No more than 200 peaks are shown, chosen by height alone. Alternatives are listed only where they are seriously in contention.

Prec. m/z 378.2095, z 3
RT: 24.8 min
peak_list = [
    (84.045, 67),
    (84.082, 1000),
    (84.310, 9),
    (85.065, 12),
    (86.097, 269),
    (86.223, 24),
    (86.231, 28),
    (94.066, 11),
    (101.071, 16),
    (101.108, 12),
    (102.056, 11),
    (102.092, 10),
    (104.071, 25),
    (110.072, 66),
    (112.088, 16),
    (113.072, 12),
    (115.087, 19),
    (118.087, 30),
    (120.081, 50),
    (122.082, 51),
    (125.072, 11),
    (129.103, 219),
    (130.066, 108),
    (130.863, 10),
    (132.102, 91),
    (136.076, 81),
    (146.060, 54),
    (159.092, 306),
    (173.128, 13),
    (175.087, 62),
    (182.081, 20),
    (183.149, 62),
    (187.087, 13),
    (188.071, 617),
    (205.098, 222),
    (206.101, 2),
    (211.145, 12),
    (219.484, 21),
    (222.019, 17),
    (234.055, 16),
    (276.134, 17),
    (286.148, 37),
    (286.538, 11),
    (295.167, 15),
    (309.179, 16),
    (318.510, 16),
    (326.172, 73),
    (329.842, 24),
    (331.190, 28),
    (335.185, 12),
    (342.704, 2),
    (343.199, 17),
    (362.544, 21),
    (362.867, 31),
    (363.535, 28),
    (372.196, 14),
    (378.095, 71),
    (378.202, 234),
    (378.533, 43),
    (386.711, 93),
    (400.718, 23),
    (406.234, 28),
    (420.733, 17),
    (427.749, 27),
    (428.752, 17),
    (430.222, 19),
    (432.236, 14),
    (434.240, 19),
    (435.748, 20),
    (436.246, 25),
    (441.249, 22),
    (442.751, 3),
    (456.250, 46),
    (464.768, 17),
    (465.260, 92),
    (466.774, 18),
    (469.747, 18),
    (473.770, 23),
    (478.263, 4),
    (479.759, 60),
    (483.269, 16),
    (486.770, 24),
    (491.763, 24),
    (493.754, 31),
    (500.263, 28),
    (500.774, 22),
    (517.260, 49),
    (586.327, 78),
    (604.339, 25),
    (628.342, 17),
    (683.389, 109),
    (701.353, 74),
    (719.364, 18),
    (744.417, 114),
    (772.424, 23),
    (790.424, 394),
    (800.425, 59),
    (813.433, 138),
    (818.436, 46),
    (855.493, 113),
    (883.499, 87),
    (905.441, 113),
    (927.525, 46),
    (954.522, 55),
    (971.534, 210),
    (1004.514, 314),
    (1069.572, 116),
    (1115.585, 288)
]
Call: KVDERKTAW - 0.99
Modified residues: none | Chemical formula: C50H81N15O15 | Calculated monoisotopic mass: 1131.6037 Da | Error: +2.7 ppm | Cleavages seen: 7 of 8 | Protein match: Adenylate cyclase type 6 (ADCY6, O43306) | Protein's organism: Homo sapiens | Neutral mass: 1131.607 Da
Matched peaks:
mz,ion
84.08,K-17 immonium
790.42,y6
1004.51,y8
159.09,W immonium
205.10,y1
905.44,y7
386.71,y6-18^2+
326.17,b3-17
84.05,E-18 immonium
456.25,b8-17^2+
493.75,y8-18^2+
331.19,y5^2+
772.42,y6-18
276.13,y2
420.73,b7-17^2+
343.20,b3
628.34,b5
464.77,b8^2+
112.09,R-17 immonium
187.09,y1-18
101.11,a1
211.15,b2-17
102.06,E immonium
206.10,y1 iso1

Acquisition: Material from Homo sapiens was analysed. Sample conditions: extract: MHC class I immunoprecipitated peptides. No protease step here; the peptides were measured undigested. The peptides were measured on orbitrap.